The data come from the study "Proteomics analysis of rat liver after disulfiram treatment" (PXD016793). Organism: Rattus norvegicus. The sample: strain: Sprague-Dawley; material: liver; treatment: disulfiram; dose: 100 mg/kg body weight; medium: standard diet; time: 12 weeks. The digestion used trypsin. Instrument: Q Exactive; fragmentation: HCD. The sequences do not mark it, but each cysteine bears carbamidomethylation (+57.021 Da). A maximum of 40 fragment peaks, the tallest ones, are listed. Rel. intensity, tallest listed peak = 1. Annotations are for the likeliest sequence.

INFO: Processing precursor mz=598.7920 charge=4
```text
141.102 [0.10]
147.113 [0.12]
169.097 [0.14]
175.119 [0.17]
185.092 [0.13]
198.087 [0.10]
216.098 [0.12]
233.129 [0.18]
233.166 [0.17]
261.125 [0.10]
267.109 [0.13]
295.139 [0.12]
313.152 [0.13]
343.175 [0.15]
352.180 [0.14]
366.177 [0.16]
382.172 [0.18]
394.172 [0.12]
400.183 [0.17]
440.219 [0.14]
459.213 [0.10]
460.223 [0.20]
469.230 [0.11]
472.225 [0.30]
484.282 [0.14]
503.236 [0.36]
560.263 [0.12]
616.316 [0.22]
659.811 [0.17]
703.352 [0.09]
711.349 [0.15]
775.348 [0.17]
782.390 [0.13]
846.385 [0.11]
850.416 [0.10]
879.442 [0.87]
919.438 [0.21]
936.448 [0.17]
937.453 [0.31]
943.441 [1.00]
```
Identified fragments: 141.102 [internal PA-CO], 169.097 [internal PA], 175.119 [y1], 185.092 [internal SP], 198.087 [internal SQ-H2O], 216.098 [internal SQ], 267.109 [b2], 313.152 [b8+++], 343.175 [b6-H2O++], 352.180 [b6++], 366.177 [b3], 400.183 [internal SPSQ], 459.213 [y3], 460.223 [b8-H2O++], 469.230 [b8++], 472.225 [y8++], 503.236 [b4], 560.263 [y4], 616.316 [b5], 659.811 [b12-H2O++], 703.352 [b6], 711.349 [y6-CH4SO], 775.348 [y6], 782.390 [y7-CH4SO], 846.385 [y7], 850.416 [b7], 879.442 [y8-CH4SO], 919.438 [b8-H2O], 937.453 [b8], 943.441 [y8]
Sequences that fit:
1) HEVHLSFSPSQSLPASQTHM(ox)R - very high
Mass error: -0.0 ppm | Share of listed intensity explained: 81% | Bond coverage: 13 of 20 | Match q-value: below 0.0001 | Protein: C3 and PZP-like, alpha-2-macroglobulin domain containing 8 (Mug6, A0A8I6AG69) | Residues: 559-579 | Order not shown by the fragments: H1-E2, P9-L13, S16-Q17, H19-M20